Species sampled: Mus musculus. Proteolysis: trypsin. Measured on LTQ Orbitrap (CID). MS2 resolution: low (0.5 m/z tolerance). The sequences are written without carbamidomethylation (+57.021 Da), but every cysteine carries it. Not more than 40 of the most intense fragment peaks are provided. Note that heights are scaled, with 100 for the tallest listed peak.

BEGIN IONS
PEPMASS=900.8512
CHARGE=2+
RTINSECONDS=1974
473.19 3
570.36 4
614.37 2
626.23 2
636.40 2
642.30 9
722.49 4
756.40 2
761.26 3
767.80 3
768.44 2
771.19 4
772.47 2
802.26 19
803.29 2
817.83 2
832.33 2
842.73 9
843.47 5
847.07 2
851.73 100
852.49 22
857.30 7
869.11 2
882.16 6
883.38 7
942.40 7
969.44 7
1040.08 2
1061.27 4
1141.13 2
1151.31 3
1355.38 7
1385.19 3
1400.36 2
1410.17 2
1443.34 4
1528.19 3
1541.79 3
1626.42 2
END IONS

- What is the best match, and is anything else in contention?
  VCGEGEEAS(+79.97)CPELQR
Reliability: very high, 99%

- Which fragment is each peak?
  851.73 p-H3PO4(2+), 802.26 y6, 842.73 y14-H2O(2+) or y14-NH3(2+), 642.30 y5, 969.44 y7, 942.40 y8-H3PO4, 1355.38 y11, 1061.27 b10-H3PO4, 722.49 y13-H3PO4(2+), 771.19 y13(2+), 1151.31 y9-H2O, 761.26 b7, 614.37 b6-H2O, 832.33 b8, 803.29 y6 iso1, 1626.42 b14, 1400.36 b13-H3PO4

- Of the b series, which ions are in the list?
  b7, b8 and b14.

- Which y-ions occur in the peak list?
  y5, y6, y7, y11 and y13.

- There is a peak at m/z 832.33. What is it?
  m/z 832.33 is labelled b8, which refers to the first 8 residues (VCGEGEEA), charge 1+.